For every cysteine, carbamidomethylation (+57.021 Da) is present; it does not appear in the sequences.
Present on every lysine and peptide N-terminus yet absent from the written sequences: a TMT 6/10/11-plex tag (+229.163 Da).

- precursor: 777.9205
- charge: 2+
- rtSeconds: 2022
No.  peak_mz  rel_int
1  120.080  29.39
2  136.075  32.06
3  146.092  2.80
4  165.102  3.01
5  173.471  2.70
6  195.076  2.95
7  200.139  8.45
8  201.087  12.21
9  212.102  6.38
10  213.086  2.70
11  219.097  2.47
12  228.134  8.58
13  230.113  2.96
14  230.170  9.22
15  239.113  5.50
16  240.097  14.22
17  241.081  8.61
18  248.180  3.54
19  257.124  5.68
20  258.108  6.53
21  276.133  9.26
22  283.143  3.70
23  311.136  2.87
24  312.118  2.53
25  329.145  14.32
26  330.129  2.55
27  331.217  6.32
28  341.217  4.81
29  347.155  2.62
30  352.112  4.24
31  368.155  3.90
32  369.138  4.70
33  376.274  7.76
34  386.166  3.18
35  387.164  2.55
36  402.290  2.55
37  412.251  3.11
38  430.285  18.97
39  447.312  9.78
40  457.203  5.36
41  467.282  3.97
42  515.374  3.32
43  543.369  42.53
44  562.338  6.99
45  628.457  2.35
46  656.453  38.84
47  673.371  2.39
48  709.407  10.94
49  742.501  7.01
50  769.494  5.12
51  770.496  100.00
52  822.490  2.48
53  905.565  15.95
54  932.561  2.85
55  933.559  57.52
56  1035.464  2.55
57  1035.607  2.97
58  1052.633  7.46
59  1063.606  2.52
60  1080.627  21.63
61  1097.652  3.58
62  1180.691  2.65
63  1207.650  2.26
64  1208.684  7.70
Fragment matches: y2 219.097 | y3 347.155 | b1 331.217 | b2 430.285 | b3 543.369 | b4 656.453 | b5 770.496 | b6 933.559 | b7 1080.627 | b8 1208.684 | y2-18 201.087 | y3-18 329.145 | y3-17 330.129 | y4-18 457.203 | b7-17 1063.606 | a2 402.290 | a3 515.374 | a4 628.457 | a5 742.501 | a6 905.565 | a7 1052.633 | a8 1180.691 | internal LN-28 200.139 | internal LN 228.134 | internal QE-28 230.113 | internal QE-18 240.097 | internal QQ 257.124 | internal QE 258.108 | internal FQ 276.133 | internal YF-28 283.143 | internal YF 311.136 | internal LLN 341.217 | internal QQE-18 368.155 | internal QQE 386.166 | imm(F) 120.080 | imm(Y) 136.075 | intact tag 230.170
Ranked matches:
* TVLLNYFQQEA (confidence 0.99)
PTMs: only the fixed ones | Calculated monoisotopic mass: 1553.8292 Da | Precursor mass error: -1.8 ppm | Matched intensity: 81% | Protein: 40S ribosomal protein S12 (CTHT_0070080, G0SHH9) | Precursor neutral mass: 1553.826 Da | Order not shown by the fragments: E10-A11

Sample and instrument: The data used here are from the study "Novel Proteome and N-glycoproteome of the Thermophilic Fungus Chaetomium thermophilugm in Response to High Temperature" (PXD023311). The specimen is from Thermochaetoides thermophila. The sample: strain: CGMCC 3.17990; material: mycelium; medium: CCM medium; time: 3 days growth; temperature: 30, 50 and 55 °C mixed in one TMT set; fraction: 10. The proteins underwent trypsin digestion. The mass spectrometer used was Q Exactive Plus, with HCD as the fragmentation method.